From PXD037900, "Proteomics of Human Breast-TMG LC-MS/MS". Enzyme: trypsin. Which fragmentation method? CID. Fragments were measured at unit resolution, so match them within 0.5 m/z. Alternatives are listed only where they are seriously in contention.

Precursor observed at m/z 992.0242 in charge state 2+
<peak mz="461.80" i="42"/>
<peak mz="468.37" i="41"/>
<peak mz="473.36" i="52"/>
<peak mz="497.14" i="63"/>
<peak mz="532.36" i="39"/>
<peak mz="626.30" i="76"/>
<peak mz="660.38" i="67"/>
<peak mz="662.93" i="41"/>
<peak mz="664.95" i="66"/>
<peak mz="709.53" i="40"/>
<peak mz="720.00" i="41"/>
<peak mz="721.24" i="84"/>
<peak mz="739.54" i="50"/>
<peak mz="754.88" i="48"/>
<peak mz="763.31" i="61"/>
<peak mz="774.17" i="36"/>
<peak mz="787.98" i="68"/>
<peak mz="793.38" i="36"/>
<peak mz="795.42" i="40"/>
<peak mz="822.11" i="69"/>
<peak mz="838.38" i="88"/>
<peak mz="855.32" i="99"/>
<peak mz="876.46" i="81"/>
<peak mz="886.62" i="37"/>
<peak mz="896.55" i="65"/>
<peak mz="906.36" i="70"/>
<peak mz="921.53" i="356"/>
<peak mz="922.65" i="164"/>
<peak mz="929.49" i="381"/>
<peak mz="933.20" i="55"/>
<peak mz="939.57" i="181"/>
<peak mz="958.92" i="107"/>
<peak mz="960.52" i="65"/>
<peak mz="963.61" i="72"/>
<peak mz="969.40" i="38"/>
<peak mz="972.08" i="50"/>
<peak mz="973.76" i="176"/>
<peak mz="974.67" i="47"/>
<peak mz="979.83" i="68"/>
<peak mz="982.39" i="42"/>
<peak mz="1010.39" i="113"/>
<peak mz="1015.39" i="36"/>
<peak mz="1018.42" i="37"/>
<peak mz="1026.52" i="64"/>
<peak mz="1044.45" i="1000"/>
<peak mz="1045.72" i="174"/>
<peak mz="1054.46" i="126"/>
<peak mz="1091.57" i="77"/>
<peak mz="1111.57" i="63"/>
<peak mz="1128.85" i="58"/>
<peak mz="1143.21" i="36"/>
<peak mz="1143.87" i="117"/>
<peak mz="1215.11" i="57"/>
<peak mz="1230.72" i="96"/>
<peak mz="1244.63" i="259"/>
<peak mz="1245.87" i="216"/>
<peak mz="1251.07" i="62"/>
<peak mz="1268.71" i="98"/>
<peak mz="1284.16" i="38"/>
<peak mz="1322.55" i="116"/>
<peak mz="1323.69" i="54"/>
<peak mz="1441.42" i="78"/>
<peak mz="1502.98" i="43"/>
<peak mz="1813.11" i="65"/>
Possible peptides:
- LYFSDLTVDPATGTITLR (prob. 0.90)
Monoisotopic mass: 1982.0361 Da
Explained intensity: 44%
Observed mass: 1982.034 Da
Stretches of unproven order: L1-D5, P10-T12, G13-R18
Fragment matches: 626.30 [b(5)], 660.38 [y(6)], 721.24 [b(6)-H2O], 921.53 [b(8)-H2O], 922.65 [b(8)-H2O isotope], 929.49 [y(9)], 939.57 [b(8)], 1044.45 [y(10)], 1054.46 [b(9)], 1143.87 [y(11)], 1244.63 [y(12)]